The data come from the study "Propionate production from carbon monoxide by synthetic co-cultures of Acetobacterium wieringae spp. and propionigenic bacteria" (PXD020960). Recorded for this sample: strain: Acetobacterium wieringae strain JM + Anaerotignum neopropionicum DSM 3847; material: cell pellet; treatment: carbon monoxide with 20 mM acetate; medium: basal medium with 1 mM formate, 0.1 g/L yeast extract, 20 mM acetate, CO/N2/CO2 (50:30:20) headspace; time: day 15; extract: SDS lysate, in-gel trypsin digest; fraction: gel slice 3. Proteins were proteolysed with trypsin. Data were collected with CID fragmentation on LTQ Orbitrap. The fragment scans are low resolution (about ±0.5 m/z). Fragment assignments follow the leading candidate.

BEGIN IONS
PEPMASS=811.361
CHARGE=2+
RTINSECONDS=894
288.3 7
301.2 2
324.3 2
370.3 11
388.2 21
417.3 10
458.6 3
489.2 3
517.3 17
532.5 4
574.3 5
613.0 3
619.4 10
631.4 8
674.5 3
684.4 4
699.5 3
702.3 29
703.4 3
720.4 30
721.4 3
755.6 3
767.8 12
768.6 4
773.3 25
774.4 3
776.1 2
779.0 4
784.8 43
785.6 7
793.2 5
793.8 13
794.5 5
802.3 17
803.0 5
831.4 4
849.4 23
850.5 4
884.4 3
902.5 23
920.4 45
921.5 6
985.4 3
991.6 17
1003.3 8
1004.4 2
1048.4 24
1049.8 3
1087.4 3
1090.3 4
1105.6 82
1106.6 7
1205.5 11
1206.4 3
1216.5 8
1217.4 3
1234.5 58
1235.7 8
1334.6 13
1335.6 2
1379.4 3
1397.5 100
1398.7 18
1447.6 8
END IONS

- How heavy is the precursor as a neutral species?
  Mass (neutral) 1620.707 Da, computed as (m/z − 1.00728) × 2.

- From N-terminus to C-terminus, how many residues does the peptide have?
  The peptide is 15 residues long.

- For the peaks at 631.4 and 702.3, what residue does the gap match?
  A difference of 70.9 is observed; it matches alanine (A), residue mass 71.0.

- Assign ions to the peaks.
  {"y2 +IR": 288.3, "y3 +E": 417.3, "y4 +D": 532.5, "y5 +S": 619.4, "y6 +T": 720.4, "y7 +E": 849.4, "y8 +A": 920.4, "y9 +A": 991.6, "y10 +G": 1048.4, "y11 +G": 1105.6, "y12 +E": 1234.5, "y13 +Y": 1397.5, "y13^2": 699.5, "y14^2 +H": 767.8, "b3 +SHY": 388.2, "b4 +E": 517.3, "b5 +G": 574.3, "b6 +G": 631.4, "b7 +A": 702.3, "b8 +A": 773.3, "b9 +E": 902.5, "b10 +T": 1003.3, "b12 +SD": 1205.5, "b13 +E": 1334.6, "b14 +I": 1447.6, "y7-H2O": 831.4, "y12-H2O": 1216.5, "b3-H2O": 370.3, "b7-H2O": 684.4, "b9-H2O": 884.4, "b10-H2O": 985.4, "a4": 489.2, "p-H2O^2": 802.3, "y6 isotope": 721.4, "b8 isotope": 774.4, "y7 isotope": 850.5, "y8 isotope": 921.5, "b10 isotope": 1004.4, "y11 isotope": 1106.6, "b12 isotope": 1206.4, "y12-H2O isotope": 1217.4, "b13 isotope": 1335.6, "y13 isotope": 1398.7}

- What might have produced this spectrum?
  SHYEGGAAETSDEIR (confidence 99%)

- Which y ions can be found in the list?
  y2, y3, y4, y5, y6, y7, y8, y9, y10, y11, y12, y13 and y14.